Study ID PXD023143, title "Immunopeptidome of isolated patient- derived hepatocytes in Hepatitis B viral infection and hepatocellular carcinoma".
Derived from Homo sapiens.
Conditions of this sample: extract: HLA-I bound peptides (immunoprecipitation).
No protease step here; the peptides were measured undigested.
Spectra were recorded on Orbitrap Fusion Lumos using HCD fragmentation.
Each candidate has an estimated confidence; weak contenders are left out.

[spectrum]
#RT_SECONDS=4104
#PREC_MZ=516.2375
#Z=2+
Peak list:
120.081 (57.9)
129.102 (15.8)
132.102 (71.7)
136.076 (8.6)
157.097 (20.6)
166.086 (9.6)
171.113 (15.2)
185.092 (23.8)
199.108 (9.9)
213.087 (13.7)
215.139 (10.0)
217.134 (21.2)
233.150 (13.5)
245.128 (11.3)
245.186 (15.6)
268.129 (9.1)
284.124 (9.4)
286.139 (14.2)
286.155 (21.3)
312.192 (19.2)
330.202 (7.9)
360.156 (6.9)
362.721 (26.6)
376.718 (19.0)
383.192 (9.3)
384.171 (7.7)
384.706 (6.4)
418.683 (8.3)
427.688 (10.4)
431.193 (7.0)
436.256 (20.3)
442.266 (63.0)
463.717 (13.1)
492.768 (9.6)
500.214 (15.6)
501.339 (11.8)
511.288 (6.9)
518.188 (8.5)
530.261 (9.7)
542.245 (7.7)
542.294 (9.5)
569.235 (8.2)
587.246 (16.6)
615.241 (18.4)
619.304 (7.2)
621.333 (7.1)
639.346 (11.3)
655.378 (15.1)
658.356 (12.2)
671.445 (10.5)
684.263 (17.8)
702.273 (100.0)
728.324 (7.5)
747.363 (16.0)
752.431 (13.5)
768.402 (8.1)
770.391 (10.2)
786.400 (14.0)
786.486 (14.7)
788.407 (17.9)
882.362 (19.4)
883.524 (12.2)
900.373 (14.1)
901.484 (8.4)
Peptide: SPTWDDPTL
Chance of being right: 99%
PTMs: none
Calculated monoisotopic mass: 1030.4607 Da
Precursor error: -0.3 ppm
Intensity explained: 40%
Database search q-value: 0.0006
Protein: G-protein coupled receptor family C group 5 member C (GPRC5C, Q9NQ84)
Species: Homo sapiens
Precursor neutral mass: 1030.460 Da
Matched peaks: 132.102 (y1), 157.097 (a2), 185.092 (b2), 215.139 (y2-H2O), 233.150 (y2), 268.129 (b3-H2O), 286.139 (b3), 312.192 (y3-H2O), 330.202 (y3), 500.214 (internal PTWD), 518.188 (internal TWDD), 542.245 (y5-H2O), 569.235 (b5-H2O), 587.246 (b5), 615.241 (internal PTWDD), 684.263 (b6-H2O), 702.273 (b6), 728.324 (y6-H2O), 882.362 (b8-H2O), 900.373 (b8)
Likely also present: FPDAVKQIL, 2+, precursor 515.80. Ions: 245.128 (b2), 245.186 (y2), 360.156 (b3), 431.193 (b4), 501.339 (y4), 530.261 (b5), 658.356 (b6), 671.445 (y6), 883.524 (y8)